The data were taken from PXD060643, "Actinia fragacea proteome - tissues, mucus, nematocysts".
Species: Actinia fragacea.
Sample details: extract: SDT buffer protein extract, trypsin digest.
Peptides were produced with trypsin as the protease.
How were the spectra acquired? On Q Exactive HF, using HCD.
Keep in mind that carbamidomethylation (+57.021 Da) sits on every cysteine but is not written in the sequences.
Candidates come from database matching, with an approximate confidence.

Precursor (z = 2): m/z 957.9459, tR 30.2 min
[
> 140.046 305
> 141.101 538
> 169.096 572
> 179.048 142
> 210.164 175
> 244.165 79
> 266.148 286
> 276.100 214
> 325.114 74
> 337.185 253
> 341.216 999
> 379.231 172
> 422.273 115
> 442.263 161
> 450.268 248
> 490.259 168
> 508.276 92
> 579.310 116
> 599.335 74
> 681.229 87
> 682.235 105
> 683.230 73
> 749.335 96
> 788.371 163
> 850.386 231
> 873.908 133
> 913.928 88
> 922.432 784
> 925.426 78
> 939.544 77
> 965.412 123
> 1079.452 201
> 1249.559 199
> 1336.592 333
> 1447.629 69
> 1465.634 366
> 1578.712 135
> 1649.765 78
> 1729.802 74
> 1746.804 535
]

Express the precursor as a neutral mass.
1913.877 Da, i.e. (m/z − 1.00728) × 2.

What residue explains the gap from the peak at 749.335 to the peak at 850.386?
The match is threonine (T): gap 101.051, residue mass 101.048.

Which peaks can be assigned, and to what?
141.101 (a2), 169.096 (b2), 266.148 (b3), 337.185 (b4), 379.231 (internal-PPAI), 422.273 (a5), 450.268 (b5), 490.259 (y4), 508.276 (internal-PPAIE), 579.310 (b6), 749.335 (y7), 850.386 (y8), 873.908 (y17++), 922.432 (y18++), 965.412 (y9), 1079.452 (y10), 1249.559 (y12), 1336.592 (y13), 1447.629 (y14-H2O), 1465.634 (y14), 1578.712 (y15), 1649.765 (y16), 1746.804 (y17)

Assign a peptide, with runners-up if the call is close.
#1 APPAIESGLNDTSGDSQQK	90%

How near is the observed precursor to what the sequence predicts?
The error is -10.1 ppm, given a calculated m/z of 957.9556.

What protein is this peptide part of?
Nuclear pore complex protein Nup153 (LOC116295703, A0A6P8HVU2, Actinia tenebrosa), residues 1070 to 1088.

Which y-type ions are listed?
y4, y7, y8, y9, y10, y12, y13, y14, y15, y16, y17 and y18.